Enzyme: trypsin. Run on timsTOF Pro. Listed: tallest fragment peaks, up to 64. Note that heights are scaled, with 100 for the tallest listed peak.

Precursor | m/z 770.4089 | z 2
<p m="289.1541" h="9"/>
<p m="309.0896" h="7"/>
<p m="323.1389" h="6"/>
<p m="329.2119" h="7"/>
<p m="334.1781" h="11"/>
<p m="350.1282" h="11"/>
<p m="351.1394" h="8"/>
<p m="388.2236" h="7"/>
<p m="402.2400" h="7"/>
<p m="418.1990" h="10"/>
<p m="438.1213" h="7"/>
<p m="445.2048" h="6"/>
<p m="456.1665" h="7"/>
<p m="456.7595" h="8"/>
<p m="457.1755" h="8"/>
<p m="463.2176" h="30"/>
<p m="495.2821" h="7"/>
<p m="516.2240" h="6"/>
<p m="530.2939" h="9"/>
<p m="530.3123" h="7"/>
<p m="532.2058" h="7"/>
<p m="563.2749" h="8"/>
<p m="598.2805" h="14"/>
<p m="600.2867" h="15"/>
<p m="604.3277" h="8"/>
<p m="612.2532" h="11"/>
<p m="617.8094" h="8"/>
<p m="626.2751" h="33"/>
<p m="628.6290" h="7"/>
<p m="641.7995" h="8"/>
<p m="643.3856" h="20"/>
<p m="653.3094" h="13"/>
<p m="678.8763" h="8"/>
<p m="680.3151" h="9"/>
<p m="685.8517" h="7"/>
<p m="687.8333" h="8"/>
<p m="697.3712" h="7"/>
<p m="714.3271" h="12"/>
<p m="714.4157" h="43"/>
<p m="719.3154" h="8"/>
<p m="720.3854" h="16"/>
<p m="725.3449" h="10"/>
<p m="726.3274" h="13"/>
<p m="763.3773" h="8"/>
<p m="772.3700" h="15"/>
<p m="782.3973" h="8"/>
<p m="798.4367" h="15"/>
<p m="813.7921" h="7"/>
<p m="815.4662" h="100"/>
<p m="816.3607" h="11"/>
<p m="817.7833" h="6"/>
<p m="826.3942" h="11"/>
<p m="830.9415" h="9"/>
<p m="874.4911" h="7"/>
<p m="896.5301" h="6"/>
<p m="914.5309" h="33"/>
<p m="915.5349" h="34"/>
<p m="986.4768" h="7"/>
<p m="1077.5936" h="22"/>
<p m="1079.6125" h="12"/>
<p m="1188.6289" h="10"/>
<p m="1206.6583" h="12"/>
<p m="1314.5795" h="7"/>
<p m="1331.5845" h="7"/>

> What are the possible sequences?
LGYEYVTALQNLR
Reliability: almost certain, 99%

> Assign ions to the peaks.
| m/z | ion |
|---|---|
| 402.2400 | y3+ |
| 530.3123 | y4+ |
| 643.3856 | y5+ |
| 714.4157 | y6+ |
| 815.4662 | y7+ |
| 914.5309 | y8+ |
| 1077.5936 | y9+ |
| 1206.6583 | y10+ |
| 334.1781 | b3+ |
| 463.2176 | b4+ |
| 626.2751 | b5+ |
| 725.3449 | b6+ |
| 826.3942 | b7+ |
| 798.4367 | y7-NH3+ |
| 896.5301 | y8-H2O+ |
| 530.2939 | y9-H2O++ |
| 1188.6289 | y10-H2O+ |
| 445.2048 | b4-H2O+ |
| 598.2805 | a5+ |
| 915.5349 | y8+ M+1 |

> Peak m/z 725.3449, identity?
That's b6+ at m/z 725.3449, in other words the first 6 residues (LGYEYV), charge 1+.

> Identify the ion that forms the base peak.
The peak at m/z 815.4662 comes from y7+, that is, the last 7 residues (TALQNLR), charge 1+.

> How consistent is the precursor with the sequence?
The calculated m/z is 770.4119, so the error is -3.9 ppm.

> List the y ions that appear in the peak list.
y3, y4, y5, y6, y7, y8, y9 and y10.